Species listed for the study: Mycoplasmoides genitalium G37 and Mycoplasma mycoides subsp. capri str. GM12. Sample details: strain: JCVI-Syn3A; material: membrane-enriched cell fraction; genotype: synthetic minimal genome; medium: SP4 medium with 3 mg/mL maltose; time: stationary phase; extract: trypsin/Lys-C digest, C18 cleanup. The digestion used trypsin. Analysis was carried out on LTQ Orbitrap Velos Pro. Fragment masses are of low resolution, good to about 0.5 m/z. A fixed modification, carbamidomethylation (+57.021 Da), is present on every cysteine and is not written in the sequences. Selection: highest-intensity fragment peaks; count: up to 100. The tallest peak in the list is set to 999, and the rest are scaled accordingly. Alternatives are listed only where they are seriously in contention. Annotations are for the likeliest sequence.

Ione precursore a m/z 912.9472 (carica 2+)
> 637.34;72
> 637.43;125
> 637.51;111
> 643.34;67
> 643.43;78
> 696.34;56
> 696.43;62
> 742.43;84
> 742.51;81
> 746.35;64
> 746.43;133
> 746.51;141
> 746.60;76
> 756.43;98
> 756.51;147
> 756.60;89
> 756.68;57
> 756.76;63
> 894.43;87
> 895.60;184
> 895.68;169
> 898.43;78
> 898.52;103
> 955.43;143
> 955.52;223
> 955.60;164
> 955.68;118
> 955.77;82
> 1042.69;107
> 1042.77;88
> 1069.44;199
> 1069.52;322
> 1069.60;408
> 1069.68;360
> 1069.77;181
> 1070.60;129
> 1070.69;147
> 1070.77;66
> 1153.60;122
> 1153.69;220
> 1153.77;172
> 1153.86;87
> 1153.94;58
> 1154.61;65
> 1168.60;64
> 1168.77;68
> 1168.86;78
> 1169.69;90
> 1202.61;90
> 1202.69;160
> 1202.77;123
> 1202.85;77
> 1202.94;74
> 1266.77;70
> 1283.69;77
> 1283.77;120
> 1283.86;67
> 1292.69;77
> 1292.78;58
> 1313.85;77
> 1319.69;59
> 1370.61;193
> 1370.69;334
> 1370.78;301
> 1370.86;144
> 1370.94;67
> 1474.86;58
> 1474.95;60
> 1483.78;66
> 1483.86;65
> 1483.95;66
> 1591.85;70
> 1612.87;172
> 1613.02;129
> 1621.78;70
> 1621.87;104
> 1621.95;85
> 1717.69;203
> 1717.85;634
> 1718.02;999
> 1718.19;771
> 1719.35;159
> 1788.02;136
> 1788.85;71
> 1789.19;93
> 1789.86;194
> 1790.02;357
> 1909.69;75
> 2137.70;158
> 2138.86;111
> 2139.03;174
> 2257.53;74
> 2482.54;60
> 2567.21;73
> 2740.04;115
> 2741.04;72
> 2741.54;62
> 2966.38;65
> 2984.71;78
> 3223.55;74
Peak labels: y6 696.43 | y8 +SD 898.52 | y9 +G 955.52 | y10 +N 1069.60 | y11 +V 1168.86 | y12 +D 1283.77 | y13 +S 1370.69 | y14 +I 1483.78 | y14++ 742.43 | y15 +E 1612.87 | b7 756.51 | b12 1292.69 | b15 +SLE 1621.87 | y12-NH3 1266.77 | b14-H2O 1474.95
Putative IDs: {"VIEISDVNGSDYSLEGK": "90%"}
Mods: none | Molecular formula: C78H125N19O31 | Monoisotopic mass: 1823.8789 Da | Bonds covered: 11 of 16 | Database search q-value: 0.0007 | Source protein: OB-fold nucleic acid binding domain protein (TS59_0545, A0AAE2EI10) | Location: 205-221 | Observed mass: 1823.880 Da | Order not shown by the fragments: V1-I2, S10-D11, S13-E15, G16-K17